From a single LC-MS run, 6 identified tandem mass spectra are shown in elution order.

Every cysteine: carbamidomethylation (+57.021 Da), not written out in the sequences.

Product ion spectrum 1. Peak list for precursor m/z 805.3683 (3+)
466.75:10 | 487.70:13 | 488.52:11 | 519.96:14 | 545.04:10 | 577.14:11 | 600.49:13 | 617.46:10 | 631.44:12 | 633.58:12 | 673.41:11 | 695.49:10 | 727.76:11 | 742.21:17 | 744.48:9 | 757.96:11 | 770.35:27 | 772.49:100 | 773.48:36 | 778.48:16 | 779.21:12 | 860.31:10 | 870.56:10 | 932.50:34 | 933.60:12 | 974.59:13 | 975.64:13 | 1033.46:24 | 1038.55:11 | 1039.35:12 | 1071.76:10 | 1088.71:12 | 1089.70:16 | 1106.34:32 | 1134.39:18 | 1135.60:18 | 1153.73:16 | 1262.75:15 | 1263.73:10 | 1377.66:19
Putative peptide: CLRGEGVCTTQNSQQCM[Oxidation]LKK
Confidence: good, 90%
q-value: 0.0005
Explained peaks:
466.75 → b8++
519.96 → y8++
577.14 → y9++
600.49 → y15+++
673.41 → b6
695.49 → y5
742.21 → y12++
744.48 → a7
772.49 → b7
773.48 → b7 13C
932.50 → b8
1033.46 → b9
1038.55 → y8
1134.39 → b10 or b19++
1262.75 → b11
1263.73 → b11 13C

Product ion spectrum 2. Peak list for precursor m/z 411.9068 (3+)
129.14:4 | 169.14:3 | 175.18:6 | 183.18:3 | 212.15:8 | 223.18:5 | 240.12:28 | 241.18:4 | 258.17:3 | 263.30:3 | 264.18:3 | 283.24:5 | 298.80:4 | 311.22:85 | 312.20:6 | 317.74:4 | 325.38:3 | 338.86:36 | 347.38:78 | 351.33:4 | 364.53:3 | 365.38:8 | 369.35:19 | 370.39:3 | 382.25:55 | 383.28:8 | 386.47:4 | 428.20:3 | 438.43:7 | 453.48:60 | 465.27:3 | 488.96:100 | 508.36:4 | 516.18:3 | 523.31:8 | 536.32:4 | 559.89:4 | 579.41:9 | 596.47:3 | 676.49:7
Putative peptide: EQAVLPARPPR
Confidence: firm, 99%
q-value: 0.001
Explained peaks:
175.18 → y1
240.12 → b2-H2O
258.17 → b2
298.80 → y5++
347.38 → y6++
369.35 → y3
370.39 → y3 13C
428.20 → b4
453.48 → y8++
488.96 → y9++
523.31 → b5-H2O
579.41 → y5-NH3
596.47 → y5

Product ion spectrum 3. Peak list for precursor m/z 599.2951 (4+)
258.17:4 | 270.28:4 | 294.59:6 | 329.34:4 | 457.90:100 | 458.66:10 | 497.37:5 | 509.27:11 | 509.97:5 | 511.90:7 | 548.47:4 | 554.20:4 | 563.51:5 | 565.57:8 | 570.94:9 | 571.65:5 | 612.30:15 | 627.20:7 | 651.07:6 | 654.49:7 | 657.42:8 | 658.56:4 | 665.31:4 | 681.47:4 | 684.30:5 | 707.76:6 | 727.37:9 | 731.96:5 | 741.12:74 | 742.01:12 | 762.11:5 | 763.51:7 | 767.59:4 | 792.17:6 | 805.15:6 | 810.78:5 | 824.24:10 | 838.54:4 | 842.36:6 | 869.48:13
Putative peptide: SQATKSEHPQVTADPCAPWKR
Confidence: good, 90%
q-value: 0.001
Explained peaks:
457.90 → y7++
509.27 → y13+++
651.07 → y11++
657.42 → y5
658.56 → y5 13C
727.37 → y19+++
741.12 → b14++
763.51 → y13++
869.48 → b8 or b16++

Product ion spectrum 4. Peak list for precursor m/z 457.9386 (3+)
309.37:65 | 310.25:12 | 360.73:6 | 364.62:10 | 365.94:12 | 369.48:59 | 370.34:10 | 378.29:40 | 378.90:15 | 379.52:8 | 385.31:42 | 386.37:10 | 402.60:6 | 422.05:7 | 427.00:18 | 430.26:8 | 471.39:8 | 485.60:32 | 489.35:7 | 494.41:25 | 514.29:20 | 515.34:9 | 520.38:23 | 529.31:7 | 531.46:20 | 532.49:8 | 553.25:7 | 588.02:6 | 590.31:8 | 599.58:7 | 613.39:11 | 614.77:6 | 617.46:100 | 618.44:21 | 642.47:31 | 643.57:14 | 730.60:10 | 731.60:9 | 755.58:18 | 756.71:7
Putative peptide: RVEEKLPPIYK
Confidence: firm, 99%
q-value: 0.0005
Explained peaks:
309.37 → y5++
310.25 → y2
365.94 → y6++
369.48 → b6-H2O++
378.29 → b6++
385.31 → b3
386.37 → b3 13C
427.00 → b7++
494.41 → y8++
514.29 → b4
515.34 → b4 13C
520.38 → y4
613.39 → b10++
617.46 → y5
618.44 → y5 13C
642.47 → b5
643.57 → b5 13C
730.60 → y6
755.58 → b6
756.71 → b6 13C

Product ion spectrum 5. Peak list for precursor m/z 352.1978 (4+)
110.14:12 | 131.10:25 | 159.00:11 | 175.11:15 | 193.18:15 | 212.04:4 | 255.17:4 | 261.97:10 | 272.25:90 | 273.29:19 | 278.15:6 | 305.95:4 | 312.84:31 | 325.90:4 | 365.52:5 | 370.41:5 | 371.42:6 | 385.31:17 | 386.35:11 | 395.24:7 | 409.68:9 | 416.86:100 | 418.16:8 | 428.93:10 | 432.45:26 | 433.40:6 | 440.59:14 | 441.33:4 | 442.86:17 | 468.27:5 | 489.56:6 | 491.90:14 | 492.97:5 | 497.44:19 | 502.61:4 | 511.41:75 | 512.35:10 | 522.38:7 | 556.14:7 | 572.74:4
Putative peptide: SAHKFEAIHLPR
Confidence: firm, 99%
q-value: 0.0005
Explained peaks:
110.14 → H immonium
131.10 → a2
159.00 → b2
175.11 → y1
193.18 → y3++
255.17 → y2-NH3
261.97 → y4++
272.25 → y2
278.15 → b3-H2O
385.31 → y3
416.86 → y10+++
418.16 → y7++
440.59 → y11+++
442.86 → b8++
491.90 → y8++
511.41 → b9++
522.38 → y4

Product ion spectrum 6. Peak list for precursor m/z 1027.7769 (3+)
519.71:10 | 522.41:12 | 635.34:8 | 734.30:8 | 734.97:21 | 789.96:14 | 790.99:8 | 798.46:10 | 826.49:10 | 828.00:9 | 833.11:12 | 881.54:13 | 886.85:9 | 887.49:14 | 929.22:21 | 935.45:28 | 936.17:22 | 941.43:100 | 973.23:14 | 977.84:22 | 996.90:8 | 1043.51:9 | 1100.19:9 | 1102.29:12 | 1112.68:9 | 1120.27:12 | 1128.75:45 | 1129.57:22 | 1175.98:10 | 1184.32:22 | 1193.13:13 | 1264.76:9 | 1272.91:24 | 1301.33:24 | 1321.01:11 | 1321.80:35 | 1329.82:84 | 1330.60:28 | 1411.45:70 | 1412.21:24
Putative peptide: FIYGGCQGNNNNFQSENVCKDICSQK
Confidence: good, 90%
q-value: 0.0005
Explained peaks:
519.71 → y8++
522.41 → y4
635.34 → y5
798.46 → y13++ or a7
826.49 → b7
886.85 → y23+++
929.22 → y15++
941.43 → y24+++
1100.19 → y18++
1128.75 → y19++
1272.91 → y21++
1301.33 → y22++
1329.82 → y23++
1411.45 → y24++

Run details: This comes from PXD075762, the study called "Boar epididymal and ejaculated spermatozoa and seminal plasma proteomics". The sample analysed here came from Sus scrofa domesticus. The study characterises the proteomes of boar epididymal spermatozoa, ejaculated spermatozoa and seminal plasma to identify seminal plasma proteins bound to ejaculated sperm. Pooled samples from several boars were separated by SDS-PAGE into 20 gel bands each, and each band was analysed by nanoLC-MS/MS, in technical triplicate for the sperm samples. Digestion was done with trypsin. Data were collected with CID fragmentation on LTQ Orbitrap Velos. Expect fragment mass errors of up to 0.5 m/z.